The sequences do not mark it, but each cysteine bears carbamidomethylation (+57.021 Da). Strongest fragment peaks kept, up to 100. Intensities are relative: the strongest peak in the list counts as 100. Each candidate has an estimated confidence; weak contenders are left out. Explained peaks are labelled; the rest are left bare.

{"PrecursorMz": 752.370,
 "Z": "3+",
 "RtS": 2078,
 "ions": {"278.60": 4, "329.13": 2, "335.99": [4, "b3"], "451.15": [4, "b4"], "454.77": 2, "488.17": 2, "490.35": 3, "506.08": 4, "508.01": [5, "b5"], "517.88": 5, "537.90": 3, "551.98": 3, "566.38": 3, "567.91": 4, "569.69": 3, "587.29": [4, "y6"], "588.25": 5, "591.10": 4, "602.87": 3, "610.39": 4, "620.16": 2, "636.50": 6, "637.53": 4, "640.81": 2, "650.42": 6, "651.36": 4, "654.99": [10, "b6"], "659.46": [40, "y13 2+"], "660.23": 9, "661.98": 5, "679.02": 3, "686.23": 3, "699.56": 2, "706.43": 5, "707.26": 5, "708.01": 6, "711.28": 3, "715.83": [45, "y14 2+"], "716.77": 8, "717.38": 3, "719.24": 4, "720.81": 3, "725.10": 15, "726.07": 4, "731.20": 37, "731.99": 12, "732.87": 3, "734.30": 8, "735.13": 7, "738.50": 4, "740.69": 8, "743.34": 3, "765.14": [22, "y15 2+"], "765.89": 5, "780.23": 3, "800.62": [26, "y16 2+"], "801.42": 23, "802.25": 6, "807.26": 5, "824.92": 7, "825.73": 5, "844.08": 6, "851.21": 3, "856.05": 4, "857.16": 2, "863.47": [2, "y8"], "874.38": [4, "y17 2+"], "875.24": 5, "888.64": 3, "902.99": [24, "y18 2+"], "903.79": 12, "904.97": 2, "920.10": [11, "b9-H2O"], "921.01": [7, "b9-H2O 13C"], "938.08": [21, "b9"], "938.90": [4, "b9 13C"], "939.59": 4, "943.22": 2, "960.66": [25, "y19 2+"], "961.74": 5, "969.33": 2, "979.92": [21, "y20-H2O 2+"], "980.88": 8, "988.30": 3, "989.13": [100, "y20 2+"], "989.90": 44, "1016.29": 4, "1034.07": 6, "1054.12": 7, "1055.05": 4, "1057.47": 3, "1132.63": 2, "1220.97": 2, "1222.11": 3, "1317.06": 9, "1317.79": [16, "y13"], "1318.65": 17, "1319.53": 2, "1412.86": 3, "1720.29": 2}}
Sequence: M[+15.9949]MGDGFAVIPADGNIYSPAKGK
Chance of being right: 0.80
Alternatives: MM[+15.9949]GDGFAVIPADGNIYSPAKGK (0.20)
Too few site-determining ions to place the modification firmly.
Taxon: Trichococcus patagoniensis | Neutral mass: 2254.088 Da

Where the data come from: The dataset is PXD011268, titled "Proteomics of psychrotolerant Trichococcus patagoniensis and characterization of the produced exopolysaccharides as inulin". Sample organism: Trichococcus patagoniensis. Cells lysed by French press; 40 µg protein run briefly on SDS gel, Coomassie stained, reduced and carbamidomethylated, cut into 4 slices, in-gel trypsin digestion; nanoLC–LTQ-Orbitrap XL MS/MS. The sample: strain: DSM 18806T; material: cells; treatment: growth at 0 °C; extract: French press lysate, in-gel tryptic digest; fraction: gel slice d. The protease used was trypsin. Fragmented using CID. Fragment m/z values are accurate only to about 0.5.